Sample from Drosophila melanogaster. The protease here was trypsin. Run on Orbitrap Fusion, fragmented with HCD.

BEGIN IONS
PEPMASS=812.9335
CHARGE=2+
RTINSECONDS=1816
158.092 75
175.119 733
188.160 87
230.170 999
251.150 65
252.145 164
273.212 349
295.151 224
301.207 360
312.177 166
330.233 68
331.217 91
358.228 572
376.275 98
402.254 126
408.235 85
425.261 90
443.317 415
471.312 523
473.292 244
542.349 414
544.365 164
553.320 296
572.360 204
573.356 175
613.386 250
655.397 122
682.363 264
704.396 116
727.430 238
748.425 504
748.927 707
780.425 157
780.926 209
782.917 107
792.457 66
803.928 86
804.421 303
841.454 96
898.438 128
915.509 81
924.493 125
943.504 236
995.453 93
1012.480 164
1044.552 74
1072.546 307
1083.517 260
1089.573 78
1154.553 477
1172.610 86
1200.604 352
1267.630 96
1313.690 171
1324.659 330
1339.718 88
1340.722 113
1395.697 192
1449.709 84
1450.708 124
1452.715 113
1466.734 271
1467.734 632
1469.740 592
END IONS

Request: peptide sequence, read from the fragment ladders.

Precursor m/z 812.9335 at 2+ works out to 1623.852 Da neutral mass.

The y series goes from the C-terminus, and its starting value is water plus a proton (19.018):
y1 175.119: +156.101 = R
y2 312.177: +137.058 = H
y3 425.261: +113.084 = L/I
y4 553.320: +128.059 = Q
y5 682.363: +129.043 = E
y7 898.438: +216.075 = a gap consistent with C + L/I, or D + T, or E + S
y8 1012.480: +114.042 = N
y9 1083.517: +71.037 = A
y10 1154.553: +71.036 = A
y11 1267.630: +113.077 = L/I
y12 1324.659: +57.029 = G
What is left from the last y ion to MH+: 300.20 = A with the terminal +229.16

For the b series, read from the N-terminus and start from a proton (1.007):
b1 301.207: +300.200 = A with the terminal +229.16
b2 358.228: +57.021 = G
b3 471.312: +113.084 = L/I
b4 542.349: +71.037 = A
b5 613.386: +71.037 = A
b6 727.430: +114.044 = N
b8 943.504: +216.074 = a gap consistent with C + L/I, or D + T, or E + S
b9 1072.546: +129.042 = E
b10 1200.604: +128.058 = Q
b11 1313.690: +113.086 = L/I
Going from the last b ion to the whole peptide (MH+ minus water): 293.16 = a gap consistent with H + R

Result: (tmt)-AGLAAN[216.074]EQLHR, incomplete where a mass is shown. L stands for leucine or isoleucine, which have the same mass.

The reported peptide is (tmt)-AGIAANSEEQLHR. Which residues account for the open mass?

The gap of 216.074 is SE, calculated 216.075.
The whole peptide comes to 1623.853 Da, against 1623.852 measured.

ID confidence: firm
Fragment ions: tag ion (230.17), y1+ (175.12), b2+ (358.23), b3+ (471.31), y10+ (1154.55), a3+ (443.32), b4+ (542.35), b1+ (301.21), b10+ (1200.60), a1+ (273.21), y12+ (1324.66), b9+ (1072.55), p-NH3++ (804.42), y4+ (553.32), y5+ (682.36), y9+ (1083.52), b5+ (613.39), b6+ (727.43), b8+ (943.50), y2-NH3+ (295.15), b11+ (1313.69), y2+ (312.18), y8+ (1012.48), y7+ (898.44), y11+ (1267.63), y8-NH3+ (995.45), y3+ (425.26), p-H2O++ (803.93), a10+ (1172.61), y3-NH3+ (408.24), a8+ (915.51), y1-NH3+ (158.09), a9+ (1044.55), a2+ (330.23), int. LH (251.15)